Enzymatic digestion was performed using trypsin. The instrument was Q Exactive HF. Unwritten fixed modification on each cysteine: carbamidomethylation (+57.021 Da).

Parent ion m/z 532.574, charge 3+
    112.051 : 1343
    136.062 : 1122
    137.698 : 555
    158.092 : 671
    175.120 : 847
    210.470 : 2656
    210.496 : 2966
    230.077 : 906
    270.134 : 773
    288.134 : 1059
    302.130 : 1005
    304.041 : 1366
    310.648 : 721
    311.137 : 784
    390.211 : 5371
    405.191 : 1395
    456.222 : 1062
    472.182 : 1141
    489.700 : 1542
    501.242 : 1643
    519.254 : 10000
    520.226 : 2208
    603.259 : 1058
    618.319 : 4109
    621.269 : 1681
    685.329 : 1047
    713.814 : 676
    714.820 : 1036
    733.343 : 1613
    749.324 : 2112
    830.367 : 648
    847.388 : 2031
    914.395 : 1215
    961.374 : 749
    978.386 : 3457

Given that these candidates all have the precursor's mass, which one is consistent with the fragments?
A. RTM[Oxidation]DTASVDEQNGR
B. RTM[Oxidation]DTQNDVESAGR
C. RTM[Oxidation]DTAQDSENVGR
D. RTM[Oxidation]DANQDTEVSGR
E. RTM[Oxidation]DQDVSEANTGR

It's B: RTM[Oxidation]DTQNDVESAGR. In terms of matched b and y ions, the counts are 5 for A, 13 for B, 5 for C, 3 for D and 3 for E.

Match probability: 99%
Fragment ions:
  519.254 y5
  390.211 y4
  618.319 y6
  978.386 b8
  520.226 b4
  749.324 b6
  847.388 y8
  621.269 b5
  501.242 y5-H2O
  733.343 y7
  489.700 b8 2+
  405.191 b3
  914.395 b8-CH4SO
  456.222 b4-CH4SO
  603.259 b5-H2O
  685.329 b6-CH4SO
  302.130 b5-H2O 2+
  230.077 int. ND
  175.120 y1
  311.137 b5 2+
  961.374 b8-NH3
  158.092 y1-NH3
  830.367 y8-NH3